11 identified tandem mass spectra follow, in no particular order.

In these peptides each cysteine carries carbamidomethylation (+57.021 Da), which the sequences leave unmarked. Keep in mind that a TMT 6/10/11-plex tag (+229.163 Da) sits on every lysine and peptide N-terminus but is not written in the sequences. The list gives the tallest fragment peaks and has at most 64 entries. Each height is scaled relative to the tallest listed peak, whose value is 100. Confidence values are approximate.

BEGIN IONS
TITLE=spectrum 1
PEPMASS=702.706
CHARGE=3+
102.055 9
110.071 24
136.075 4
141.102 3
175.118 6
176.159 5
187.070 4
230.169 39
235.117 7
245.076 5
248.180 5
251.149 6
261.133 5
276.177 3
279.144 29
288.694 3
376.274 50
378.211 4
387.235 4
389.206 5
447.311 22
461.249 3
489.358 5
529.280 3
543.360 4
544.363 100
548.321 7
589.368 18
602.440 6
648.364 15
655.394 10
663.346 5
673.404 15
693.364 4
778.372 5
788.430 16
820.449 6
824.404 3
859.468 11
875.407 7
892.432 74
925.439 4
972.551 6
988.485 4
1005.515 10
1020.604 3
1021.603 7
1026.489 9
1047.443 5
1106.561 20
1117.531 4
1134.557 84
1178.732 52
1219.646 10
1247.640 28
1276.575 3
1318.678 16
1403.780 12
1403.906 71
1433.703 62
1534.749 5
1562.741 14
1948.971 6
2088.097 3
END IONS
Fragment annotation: 376.274 = y1 +K; 447.311 = y2 +A; 544.363 = y3 +P; 673.404 = y4 +E; 788.430 = y5 +D; 859.468 = y6 +A; 972.551 = y7 +L; 648.364 = b3 +FRD; 389.206 = b4++ +E; 892.432 = b5 +D; 1005.515 = b6 +I; 1134.557 = b7 +E; 1247.640 = b8 +L; 1318.678 = b9 +A; 1433.703 = b10 +D; 1562.741 = b11 +E; 655.394 = y4-H2O; 875.407 = b5-NH3; 988.485 = b6-NH3; 1117.531 = b7-NH3; 1106.561 = a7; 1219.646 = a8; 1534.749 = a11; 187.070 = internal AD; 245.076 = internal DE; 102.055 = immonium E; 230.169 = intact tag
Top hit: FRDEDIELADEPAK [0.99]
PTMs: only the fixed ones | Chemical formula: C87[13C]8H150N20[15N]2O31 | Intensity explained: 64% | Bonds covered: 11 of 13

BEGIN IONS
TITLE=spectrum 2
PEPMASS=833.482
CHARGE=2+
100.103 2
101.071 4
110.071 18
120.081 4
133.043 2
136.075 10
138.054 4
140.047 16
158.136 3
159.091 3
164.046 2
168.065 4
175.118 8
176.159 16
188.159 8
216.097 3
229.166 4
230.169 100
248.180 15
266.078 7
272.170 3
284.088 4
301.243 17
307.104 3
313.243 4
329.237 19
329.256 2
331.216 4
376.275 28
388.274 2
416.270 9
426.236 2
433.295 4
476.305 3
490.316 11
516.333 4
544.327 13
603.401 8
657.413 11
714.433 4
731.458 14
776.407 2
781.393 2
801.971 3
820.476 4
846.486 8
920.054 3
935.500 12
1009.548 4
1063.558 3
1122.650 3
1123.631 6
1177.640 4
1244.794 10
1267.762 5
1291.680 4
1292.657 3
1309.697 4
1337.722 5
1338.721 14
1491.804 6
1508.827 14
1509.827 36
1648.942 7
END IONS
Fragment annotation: 376.275 = y1 +K; 490.316 = y2 +N; 603.401 = y3 +L; 731.458 = y4 +Q; 846.486 = y5 +D; 1009.548 = y6 +Y; 1337.722 = y9 +SQL; 329.237 = b1 +V; 416.270 = b2 +S; 544.327 = b3 +Q; 657.413 = b4 +L; 820.476 = b5 +Y; 935.500 = b6 +D; 1063.558 = b7 +Q; 714.433 = y4-NH3; 301.243 = a1; 388.274 = a2; 516.333 = a3; 101.071 = immonium Q; 136.075 = immonium Y; 230.169 = intact tag
Top hit: VSQLYDQLNK [0.99]
PTMs: only the fixed ones | Chemical formula: C69[13C]8H126N16[15N]2O22 | Intensity explained: 51% | Bonds covered: 9 of 9

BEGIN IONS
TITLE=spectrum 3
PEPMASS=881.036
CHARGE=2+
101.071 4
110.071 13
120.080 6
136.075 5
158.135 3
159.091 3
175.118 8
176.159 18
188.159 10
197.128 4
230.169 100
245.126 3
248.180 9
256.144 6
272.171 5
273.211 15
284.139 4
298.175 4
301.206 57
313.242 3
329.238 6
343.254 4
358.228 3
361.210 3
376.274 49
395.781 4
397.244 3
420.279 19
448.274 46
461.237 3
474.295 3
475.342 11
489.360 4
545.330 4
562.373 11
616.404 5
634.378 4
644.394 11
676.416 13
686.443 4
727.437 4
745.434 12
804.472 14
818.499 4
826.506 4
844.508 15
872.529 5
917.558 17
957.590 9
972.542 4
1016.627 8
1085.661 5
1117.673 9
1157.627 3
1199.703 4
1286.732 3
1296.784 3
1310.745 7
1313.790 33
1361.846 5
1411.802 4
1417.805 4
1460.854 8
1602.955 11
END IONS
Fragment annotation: 376.274 = y1 +K; 475.342 = y2 +V; 562.373 = y3 +S; 676.416 = y4 +N; 804.472 = y5 +Q; 917.558 = y6 +L; 1016.627 = y7 +V; 1117.673 = y8 +T; 1313.790 = y10 +PV; 1460.854 = y11 +F; 301.206 = b1 +A; 448.274 = b2 +F; 545.330 = b3 +P; 644.394 = b4 +V; 844.508 = b6 +TV; 957.590 = b7 +L; 1085.661 = b8 +Q; 1199.703 = b9 +N; 1286.732 = b10 +S; 727.437 = b5-H2O; 826.506 = b6-H2O; 273.211 = a1; 420.279 = a2; 616.404 = a4; 872.529 = precursor-NH3++; 197.128 = internal PV; 245.126 = internal FP; 298.175 = internal PVT; 397.244 = internal PVTV; 101.071 = immonium Q; 120.080 = immonium F; 230.169 = intact tag
Top hit: AFPVTVLQNSVK [0.99]
PTMs: only the fixed ones | Chemical formula: C76[13C]8H139N17[15N]2O21 | Intensity explained: 73% | Bonds covered: 11 of 11

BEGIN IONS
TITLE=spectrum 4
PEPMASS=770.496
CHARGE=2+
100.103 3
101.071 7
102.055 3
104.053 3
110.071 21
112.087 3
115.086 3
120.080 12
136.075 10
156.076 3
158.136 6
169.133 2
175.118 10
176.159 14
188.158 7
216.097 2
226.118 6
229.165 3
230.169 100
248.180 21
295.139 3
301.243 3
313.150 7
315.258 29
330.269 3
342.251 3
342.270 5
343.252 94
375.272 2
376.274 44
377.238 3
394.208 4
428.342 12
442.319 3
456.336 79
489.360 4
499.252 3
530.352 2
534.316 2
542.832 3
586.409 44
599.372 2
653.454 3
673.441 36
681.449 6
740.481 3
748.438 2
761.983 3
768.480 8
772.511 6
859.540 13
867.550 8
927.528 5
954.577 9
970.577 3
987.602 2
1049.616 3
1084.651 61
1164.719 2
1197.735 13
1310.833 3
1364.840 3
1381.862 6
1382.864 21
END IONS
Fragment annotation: 376.274 = y1 +K; 489.360 = y2 +L; 586.409 = y3 +P; 673.441 = y4 +S; 772.511 = y5 +V; 859.540 = y6 +S; 987.602 = y7 +Q; 1084.651 = y8 +P; 542.832 = y8++; 1197.735 = y9 +L; 599.372 = y9++; 343.252 = b1 +L; 456.336 = b2 +L; 681.449 = b4 +PQ; 768.480 = b5 +S; 867.550 = b6 +V; 954.577 = b7 +S; 1164.719 = b9 +PL; 970.577 = y7-NH3; 534.316 = y8-NH3++; 315.258 = a1; 428.342 = a2; 653.454 = a4; 740.481 = a5; 761.983 = precursor-NH3++; 216.097 = internal QS; 226.118 = internal PQ; 295.139 = internal PQS-H2O; 313.150 = internal PQS; 499.252 = internal PQSVS; 101.071 = immonium Q; 230.169 = intact tag
Top hit: LLPQSVSPLK [0.99]
PTMs: only the fixed ones | Chemical formula: C66[13C]8H128N14[15N]2O18 | Intensity explained: 76% | Bonds covered: 9 of 9

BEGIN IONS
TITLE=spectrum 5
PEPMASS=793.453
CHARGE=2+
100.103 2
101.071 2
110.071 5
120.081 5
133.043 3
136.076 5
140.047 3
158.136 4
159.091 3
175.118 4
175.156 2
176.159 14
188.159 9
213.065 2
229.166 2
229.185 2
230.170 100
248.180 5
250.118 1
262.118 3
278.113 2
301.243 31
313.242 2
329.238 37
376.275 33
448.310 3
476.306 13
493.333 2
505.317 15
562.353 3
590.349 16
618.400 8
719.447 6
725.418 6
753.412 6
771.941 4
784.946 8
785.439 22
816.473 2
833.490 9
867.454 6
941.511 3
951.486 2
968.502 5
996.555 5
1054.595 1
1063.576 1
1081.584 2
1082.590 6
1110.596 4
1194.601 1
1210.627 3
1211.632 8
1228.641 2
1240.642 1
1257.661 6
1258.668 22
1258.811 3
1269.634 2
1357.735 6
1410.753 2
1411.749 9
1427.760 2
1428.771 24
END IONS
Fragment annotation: 376.275 = y1 +K; 505.317 = y2 +E; 618.400 = y3 +L; 719.447 = y4 +T; 833.490 = y5 +N; 996.555 = y6 +Y; 1110.596 = y7 +N; 1257.661 = y8 +F; 329.238 = b1 +V; 476.306 = b2 +F; 590.349 = b3 +N; 753.412 = b4 +Y; 867.454 = b5 +N; 968.502 = b6 +T; 1081.584 = b7 +L; 1210.627 = b8 +E; 1240.642 = y8-NH3; 1063.576 = b7-H2O; 301.243 = a1; 448.310 = a2; 562.353 = a3; 725.418 = a4; 250.118 = internal NY-CO; 262.118 = internal FN; 278.113 = internal NY; 120.081 = immonium F; 136.076 = immonium Y; 230.170 = intact tag
Top hit: VFNYNTLEK [0.99]
PTMs: only the fixed ones | Chemical formula: C68[13C]8H118N14[15N]2O20 | Intensity explained: 64% | Bonds covered: 8 of 8

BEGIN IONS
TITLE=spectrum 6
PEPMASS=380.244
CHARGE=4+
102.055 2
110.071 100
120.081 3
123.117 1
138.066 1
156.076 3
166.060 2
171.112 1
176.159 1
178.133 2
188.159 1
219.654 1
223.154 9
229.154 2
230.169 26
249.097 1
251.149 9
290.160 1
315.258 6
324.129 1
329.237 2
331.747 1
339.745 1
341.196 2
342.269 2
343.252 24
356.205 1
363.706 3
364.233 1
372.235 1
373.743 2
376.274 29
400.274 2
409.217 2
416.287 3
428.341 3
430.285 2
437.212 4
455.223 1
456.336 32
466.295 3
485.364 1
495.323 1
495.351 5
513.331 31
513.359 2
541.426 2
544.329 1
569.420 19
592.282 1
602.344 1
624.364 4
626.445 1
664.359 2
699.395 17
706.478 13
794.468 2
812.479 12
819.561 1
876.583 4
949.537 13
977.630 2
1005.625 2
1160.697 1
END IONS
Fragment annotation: 376.274 = y1 +K; 513.331 = y2 +H; 699.395 = y4 +GE; 812.479 = y5 +L; 949.537 = y6 +H; 343.252 = b1 +I; 456.336 = b2 +L; 569.420 = b3 +I; 706.478 = b4 +H; 819.561 = b5 +L; 876.583 = b6 +G; 1005.625 = b7 +E; 495.323 = y2-H2O; 624.364 = y3-H2O; 341.196 = y4-H2O++; 794.468 = y5-H2O; 315.258 = a1; 428.341 = a2; 541.426 = a3; 977.630 = a7; 171.112 = internal LG; 223.154 = internal IH-CO; 251.149 = internal IH; 324.129 = internal GEH; 364.233 = internal LIH; 437.212 = internal HLGE; 102.055 = immonium E; 110.071 = immonium H; 230.169 = intact tag
Top hit: ILIHLGEHK [0.99]
PTMs: only the fixed ones | Chemical formula: C65[13C]8H122N16[15N]2O16 | Intensity explained: 86% | Bonds covered: 8 of 8

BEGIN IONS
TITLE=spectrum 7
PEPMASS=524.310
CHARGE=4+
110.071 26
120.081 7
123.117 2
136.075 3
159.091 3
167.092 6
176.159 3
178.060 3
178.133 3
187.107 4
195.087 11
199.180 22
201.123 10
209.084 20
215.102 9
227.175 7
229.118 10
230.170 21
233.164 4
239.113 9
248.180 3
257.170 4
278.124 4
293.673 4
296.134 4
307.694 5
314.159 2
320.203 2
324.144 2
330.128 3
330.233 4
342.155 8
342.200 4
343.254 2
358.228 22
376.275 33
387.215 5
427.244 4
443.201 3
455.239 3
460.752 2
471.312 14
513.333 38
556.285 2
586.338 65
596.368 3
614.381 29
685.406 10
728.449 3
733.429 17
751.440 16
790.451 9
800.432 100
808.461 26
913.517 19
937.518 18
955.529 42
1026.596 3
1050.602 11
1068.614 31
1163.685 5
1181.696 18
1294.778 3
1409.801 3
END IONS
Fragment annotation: 376.275 = y1 +K; 513.333 = y2 +H; 257.170 = y2++; 614.381 = y3 +T; 307.694 = y3++; 751.440 = y4 +H; 808.461 = y5 +G; 955.529 = y6 +F; 1068.614 = y7 +I; 1181.696 = y8 +L; 1294.778 = y9 +I; 1409.801 = y10 +D; 358.228 = b1 +Q; 471.312 = b2 +L; 586.338 = b3 +D; 685.406 = b4 +V; 800.432 = b5 +D; 913.517 = b6 +I; 1026.596 = b7 +L; 596.368 = y3-H2O; 733.429 = y4-H2O; 790.451 = y5-H2O; 937.518 = y6-H2O; 1050.602 = y7-H2O; 1163.685 = y8-H2O; 330.233 = a1; 167.092 = internal GH-CO; 187.107 = internal DV-CO; 195.087 = internal GH; 199.180 = internal IL-CO; 201.123 = internal LD-CO; 215.102 = internal DV; 227.175 = internal IL; 229.118 = internal LD; 239.113 = internal HT; 278.124 = internal GHT-H2O; 296.134 = internal GHT; 330.128 = internal DVD; 342.155 = internal FGH; 342.200 = internal DIL; 443.201 = internal FGHT; 455.239 = internal IFGH; 110.071 = immonium H; 120.081 = immonium F; 230.170 = intact tag
Top hit: QLDVDILIFGHTHK [0.99]
PTMs: only the fixed ones | Chemical formula: C91[13C]8H158N22[15N]2O25 | Intensity explained: 91% | Bonds covered: 13 of 13

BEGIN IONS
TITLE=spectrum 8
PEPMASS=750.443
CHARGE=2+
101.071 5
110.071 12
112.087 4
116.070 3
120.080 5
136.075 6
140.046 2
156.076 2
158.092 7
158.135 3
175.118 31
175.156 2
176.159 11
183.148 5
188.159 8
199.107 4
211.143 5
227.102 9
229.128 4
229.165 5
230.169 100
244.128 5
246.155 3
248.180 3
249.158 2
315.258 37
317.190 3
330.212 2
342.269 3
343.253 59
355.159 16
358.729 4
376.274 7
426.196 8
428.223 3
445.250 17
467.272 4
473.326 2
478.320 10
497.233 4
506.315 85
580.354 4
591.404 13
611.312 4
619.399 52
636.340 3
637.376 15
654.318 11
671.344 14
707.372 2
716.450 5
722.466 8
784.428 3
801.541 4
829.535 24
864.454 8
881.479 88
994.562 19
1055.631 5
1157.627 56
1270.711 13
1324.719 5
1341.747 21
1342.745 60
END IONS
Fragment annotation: 175.118 = y1 +R; 246.155 = y2 +A; 317.190 = y3 +A; 445.250 = y4 +Q; 671.344 = y6 +PE; 784.428 = y7 +L; 881.479 = y8 +P; 994.562 = y9 +I; 1157.627 = y10 +Y; 343.253 = b1 +I; 506.315 = b2 +Y; 619.399 = b3 +I; 716.450 = b4 +P; 829.535 = b5 +L; 1055.631 = b7 +PE; 158.092 = y1-NH3; 229.128 = y2-NH3; 428.223 = y4-NH3; 654.318 = y6-NH3; 864.454 = y8-NH3; 315.258 = a1; 478.320 = a2; 591.404 = a3; 801.541 = a5; 183.148 = internal IP-CO; 199.107 = internal PE-CO; 211.143 = internal IP; 227.102 = internal PE; 355.159 = internal PEQ; 426.196 = internal PEQA; 497.233 = internal PEQAA; 101.071 = immonium Q; 112.087 = immonium R-NH3; 136.075 = immonium Y; 230.169 = intact tag
Top hit: IYIPLPEQAAR [0.99]
PTMs: only the fixed ones | Chemical formula: C67[13C]4H115N16[15N]O18 | Intensity explained: 77% | Bonds covered: 9 of 10

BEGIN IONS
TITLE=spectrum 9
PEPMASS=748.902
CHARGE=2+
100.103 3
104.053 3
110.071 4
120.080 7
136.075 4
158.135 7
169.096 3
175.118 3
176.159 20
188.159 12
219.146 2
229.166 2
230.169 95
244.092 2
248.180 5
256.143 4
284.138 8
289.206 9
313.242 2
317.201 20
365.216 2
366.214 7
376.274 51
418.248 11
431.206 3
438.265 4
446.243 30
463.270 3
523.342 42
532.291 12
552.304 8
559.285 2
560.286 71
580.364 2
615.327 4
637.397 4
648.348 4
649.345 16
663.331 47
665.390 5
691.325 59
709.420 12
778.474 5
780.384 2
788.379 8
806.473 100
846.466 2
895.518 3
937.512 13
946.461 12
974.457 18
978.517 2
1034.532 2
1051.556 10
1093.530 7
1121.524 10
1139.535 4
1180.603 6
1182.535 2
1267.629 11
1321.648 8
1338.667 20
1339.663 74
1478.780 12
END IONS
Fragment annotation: 376.274 = y1 +K; 523.342 = y2 +F; 709.420 = y3 +W; 806.473 = y4 +P; 937.512 = y5 +M; 1051.556 = y6 +N; 1180.603 = y7 +E; 317.201 = b1 +S; 446.243 = b2 +E; 560.286 = b3 +N; 691.325 = b4 +M; 788.379 = b5 +P; 974.457 = b6 +W; 1121.524 = b7 +F; 1034.532 = y6-NH3; 289.206 = a1; 418.248 = a2; 532.291 = a3; 663.331 = a4; 946.461 = a6; 1093.530 = a7; 244.092 = internal EN; 256.143 = internal PW-CO; 284.138 = internal PW; 431.206 = internal PWF; 104.053 = immonium M; 120.080 = immonium F; 230.169 = intact tag
Top hit: SENMPWFK [0.99]
PTMs: only the fixed ones | Chemical formula: C64[13C]8H107N13[15N]2O17S | Intensity explained: 71% | Bonds covered: 7 of 7

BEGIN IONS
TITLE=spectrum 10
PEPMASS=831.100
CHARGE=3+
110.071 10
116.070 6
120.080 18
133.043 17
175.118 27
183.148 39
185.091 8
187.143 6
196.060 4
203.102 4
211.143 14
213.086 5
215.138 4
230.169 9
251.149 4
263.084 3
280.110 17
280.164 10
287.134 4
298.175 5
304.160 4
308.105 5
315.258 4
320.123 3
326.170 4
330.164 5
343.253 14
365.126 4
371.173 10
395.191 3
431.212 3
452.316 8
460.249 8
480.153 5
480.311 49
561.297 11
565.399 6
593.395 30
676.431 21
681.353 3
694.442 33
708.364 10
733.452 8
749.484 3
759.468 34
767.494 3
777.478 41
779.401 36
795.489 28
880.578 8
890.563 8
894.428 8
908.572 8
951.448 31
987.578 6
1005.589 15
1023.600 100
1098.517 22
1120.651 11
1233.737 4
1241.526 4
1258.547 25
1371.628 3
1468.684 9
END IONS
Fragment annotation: 175.118 = y1 +R; 304.160 = y2 +E; 460.249 = y4 +GV; 561.297 = y5 +T; 708.364 = y6 +F; 779.401 = y7 +A; 894.428 = y8 +D; 951.448 = y9 +G; 1098.517 = y10 +F; 1258.547 = y11 +C; 1371.628 = y12 +I; 1468.684 = y13 +P; 343.253 = b1 +L; 480.311 = b2 +H; 593.395 = b3 +L; 694.442 = b4 +T; 795.489 = b5 +T; 908.572 = b6 +I; 1023.600 = b7 +D; 1120.651 = b8 +P; 1233.737 = b9 +I; 287.134 = y2-NH3; 1241.526 = y11-NH3; 676.431 = b4-H2O; 777.478 = b5-H2O; 890.563 = b6-H2O; 1005.589 = b7-H2O; 315.258 = a1; 452.316 = a2; 565.399 = a3; 767.494 = a5; 880.578 = a6; 183.148 = internal PI-CO; 185.091 = internal DP-CO; 187.143 = internal LT-CO; 203.102 = internal TT; 211.143 = internal PI; 213.086 = internal DP; 215.138 = internal LT; 251.149 = internal HL; 280.110 = internal CF-CO; 308.105 = internal CF; 320.123 = internal FGD; 326.170 = internal IDP; 330.164 = internal TID; 365.126 = internal CFG; 371.173 = internal PIC; 431.212 = internal TTID; 480.153 = internal CFGD; 110.071 = immonium H; 120.080 = immonium F; 133.043 = immonium C(cam); 230.169 = intact tag
Top hit: LHLTTIDPICFGDAFTGVER [0.99]
PTMs: only the fixed ones | Chemical formula: C109[13C]4H176N27[15N]O33S | Intensity explained: 90% | Bonds covered: 18 of 19

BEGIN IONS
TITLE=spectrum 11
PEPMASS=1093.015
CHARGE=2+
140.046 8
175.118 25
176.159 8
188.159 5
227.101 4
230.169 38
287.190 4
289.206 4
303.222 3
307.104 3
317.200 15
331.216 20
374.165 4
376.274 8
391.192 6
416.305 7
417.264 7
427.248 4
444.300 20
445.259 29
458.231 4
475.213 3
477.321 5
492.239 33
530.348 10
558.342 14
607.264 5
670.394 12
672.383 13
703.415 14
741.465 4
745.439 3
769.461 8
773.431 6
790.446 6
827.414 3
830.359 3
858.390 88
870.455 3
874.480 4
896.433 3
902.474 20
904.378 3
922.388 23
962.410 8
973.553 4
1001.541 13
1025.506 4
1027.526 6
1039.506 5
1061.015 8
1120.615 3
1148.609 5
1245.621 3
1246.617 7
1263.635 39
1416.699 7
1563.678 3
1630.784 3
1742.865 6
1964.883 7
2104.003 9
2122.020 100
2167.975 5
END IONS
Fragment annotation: 175.118 = y1 +R; 391.192 = y3 +SE; 492.239 = y4 +T; 607.264 = y5 +D; 922.388 = y8 +PAM[Oxidation]; 317.200 = b1 +S; 445.259 = b2 +Q; 558.342 = b3 +I; 672.383 = b4 +N; 773.431 = b5 +T; 902.474 = b6 +E; 1001.541 = b7 +V; 1148.609 = b8 +F; 1263.635 = b9 +D; 374.165 = y3-NH3; 475.213 = y4-NH3; 858.390 = y8-CH4SO; 904.378 = y8-H2O; 1563.678 = y14-CH4SO; 427.248 = b2-H2O; 1245.621 = b9-H2O; 1246.617 = b9-NH3; 289.206 = a1; 417.264 = a2; 530.348 = a3; 745.439 = a5; 874.480 = a6; 1120.615 = a8; 1061.015 = precursor-CH4SO++; 230.169 = intact tag
Top hit: SQINTEVFDPAM[Oxidation]DTSER [0.99]
PTMs: oxidation on M12 | Chemical formula: C88[13C]4H146N23[15N]O35S | Intensity explained: 58% | Bonds covered: 13 of 16

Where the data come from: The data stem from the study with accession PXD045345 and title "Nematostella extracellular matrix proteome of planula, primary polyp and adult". Origin (species): Nematostella vectensis. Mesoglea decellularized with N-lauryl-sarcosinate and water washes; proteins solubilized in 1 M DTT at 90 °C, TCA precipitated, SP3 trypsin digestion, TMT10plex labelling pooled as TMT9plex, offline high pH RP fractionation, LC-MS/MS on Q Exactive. Protease for the digest: trypsin. Mass spectrometer used: Q Exactive.